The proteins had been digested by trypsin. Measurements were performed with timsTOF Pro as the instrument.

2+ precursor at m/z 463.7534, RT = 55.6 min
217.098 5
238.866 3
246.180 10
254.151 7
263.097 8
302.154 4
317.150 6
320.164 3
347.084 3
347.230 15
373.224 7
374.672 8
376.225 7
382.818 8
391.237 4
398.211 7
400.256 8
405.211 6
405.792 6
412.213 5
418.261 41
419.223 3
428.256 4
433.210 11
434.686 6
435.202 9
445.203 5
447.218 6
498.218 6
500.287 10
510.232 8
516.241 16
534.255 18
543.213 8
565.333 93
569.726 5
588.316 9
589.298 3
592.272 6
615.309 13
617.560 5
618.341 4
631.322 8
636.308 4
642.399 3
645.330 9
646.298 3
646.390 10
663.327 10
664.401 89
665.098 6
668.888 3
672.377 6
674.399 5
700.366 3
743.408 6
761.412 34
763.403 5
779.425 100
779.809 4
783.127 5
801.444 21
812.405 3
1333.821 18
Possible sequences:
#1 FDVFATVK: 99%
PTMs: none
Molecular formula: C45H67N9O12
Calculated mass: 925.4909 Da
Bonds covered: 6 of 7
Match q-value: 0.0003
Annotated peaks:
246.180: y2
347.230: y3
400.256: y4-H2O
418.261: y4
433.210: internal DVFA
565.333: y5
646.390: y6-H2O
664.401: y6
761.412: y7-H2O
779.425: y7